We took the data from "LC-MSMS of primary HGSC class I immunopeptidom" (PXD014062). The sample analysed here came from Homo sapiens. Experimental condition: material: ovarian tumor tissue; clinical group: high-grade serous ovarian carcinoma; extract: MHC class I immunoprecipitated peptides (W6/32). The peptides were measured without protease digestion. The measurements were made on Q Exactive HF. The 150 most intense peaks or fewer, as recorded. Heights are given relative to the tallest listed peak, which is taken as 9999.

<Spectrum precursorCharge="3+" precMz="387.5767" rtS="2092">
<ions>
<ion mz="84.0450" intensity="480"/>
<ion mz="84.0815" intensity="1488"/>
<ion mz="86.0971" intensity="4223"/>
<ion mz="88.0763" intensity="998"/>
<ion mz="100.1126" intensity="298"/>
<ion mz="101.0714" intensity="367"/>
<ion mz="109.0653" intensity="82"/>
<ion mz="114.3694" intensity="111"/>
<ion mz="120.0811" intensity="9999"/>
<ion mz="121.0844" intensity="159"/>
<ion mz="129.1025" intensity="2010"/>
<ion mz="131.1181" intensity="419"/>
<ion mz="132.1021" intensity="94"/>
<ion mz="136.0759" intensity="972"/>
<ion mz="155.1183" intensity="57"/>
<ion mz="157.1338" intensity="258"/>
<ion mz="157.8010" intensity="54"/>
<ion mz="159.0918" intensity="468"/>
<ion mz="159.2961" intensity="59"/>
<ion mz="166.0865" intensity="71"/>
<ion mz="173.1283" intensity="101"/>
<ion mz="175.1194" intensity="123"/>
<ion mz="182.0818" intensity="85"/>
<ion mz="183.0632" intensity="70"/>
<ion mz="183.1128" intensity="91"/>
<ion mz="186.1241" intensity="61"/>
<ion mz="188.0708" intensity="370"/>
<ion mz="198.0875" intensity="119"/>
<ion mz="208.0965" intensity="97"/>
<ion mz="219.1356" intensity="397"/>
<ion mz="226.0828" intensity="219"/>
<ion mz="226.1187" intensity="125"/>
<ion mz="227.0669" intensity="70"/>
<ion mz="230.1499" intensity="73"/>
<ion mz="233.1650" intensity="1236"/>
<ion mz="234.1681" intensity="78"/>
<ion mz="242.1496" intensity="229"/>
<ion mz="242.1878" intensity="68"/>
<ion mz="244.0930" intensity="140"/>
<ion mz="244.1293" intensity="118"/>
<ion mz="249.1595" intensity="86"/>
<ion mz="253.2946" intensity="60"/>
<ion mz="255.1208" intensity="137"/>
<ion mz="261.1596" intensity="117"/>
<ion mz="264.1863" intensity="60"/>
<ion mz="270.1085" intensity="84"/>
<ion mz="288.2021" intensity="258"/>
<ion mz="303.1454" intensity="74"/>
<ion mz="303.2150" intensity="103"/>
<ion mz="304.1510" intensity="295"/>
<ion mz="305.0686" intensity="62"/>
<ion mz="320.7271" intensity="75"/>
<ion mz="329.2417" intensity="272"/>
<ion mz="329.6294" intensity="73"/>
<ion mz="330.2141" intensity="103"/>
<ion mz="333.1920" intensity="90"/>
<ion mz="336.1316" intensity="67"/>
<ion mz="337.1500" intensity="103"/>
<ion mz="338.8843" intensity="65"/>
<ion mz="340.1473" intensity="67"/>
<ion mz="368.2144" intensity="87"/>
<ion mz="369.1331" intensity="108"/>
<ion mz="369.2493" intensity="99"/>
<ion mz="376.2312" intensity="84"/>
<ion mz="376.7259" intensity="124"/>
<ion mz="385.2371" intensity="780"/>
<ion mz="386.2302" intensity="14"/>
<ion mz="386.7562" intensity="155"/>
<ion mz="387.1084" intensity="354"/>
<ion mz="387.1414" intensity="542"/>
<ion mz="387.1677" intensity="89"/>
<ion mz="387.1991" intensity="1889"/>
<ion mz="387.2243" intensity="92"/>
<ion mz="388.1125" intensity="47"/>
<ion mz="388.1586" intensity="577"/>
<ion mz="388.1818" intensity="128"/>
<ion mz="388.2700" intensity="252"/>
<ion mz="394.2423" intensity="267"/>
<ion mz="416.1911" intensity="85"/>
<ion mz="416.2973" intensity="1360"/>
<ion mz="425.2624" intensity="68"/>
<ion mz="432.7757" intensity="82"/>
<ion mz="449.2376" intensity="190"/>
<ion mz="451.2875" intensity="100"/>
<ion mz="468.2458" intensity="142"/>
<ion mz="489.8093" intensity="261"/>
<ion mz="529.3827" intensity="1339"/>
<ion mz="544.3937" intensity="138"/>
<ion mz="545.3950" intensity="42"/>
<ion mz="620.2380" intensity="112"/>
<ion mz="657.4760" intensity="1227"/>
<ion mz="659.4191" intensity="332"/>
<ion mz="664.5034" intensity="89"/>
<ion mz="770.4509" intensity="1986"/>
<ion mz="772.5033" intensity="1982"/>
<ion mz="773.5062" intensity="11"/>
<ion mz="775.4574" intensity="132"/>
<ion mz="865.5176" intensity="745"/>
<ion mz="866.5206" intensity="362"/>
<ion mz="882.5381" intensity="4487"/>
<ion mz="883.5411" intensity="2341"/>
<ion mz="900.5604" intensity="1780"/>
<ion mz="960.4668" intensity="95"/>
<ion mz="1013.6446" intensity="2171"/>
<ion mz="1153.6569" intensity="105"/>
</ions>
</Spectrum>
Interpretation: FLQDKLKRL (very strong)
Calculated monoisotopic mass: 1159.7077 Da
Matched intensity: 52%
Bonds covered: 8 of 8
Source protein: Periplakin (PPL, O60437)
Organism: Homo sapiens
Precursor neutral mass: 1159.708 Da
Annotated peaks: imm(Q-NH3) (84.0450) | imm(K-NH3) (84.0815) | imm(L/I) (86.0971) | imm(Q) (101.0714) | imm(F) (120.0811) | imm(F) iso1 (121.0844) | y1 (132.1021) | a2 (233.1650) | a2 iso1 (234.1681) | internal LQ (242.1496) | internal KL (242.1878) | internal QD (244.0930) | internal DK (244.1293) | b2 (261.1596) | y2 (288.2021) | y5-NH3++ (320.7271) | y5++ (329.2417) | y3 (416.2973) | y4 (529.3827) | y5 (657.4760) | y6 (772.5033) | y6 iso1 (773.5062) | y7 (900.5604) | y8 (1013.6446)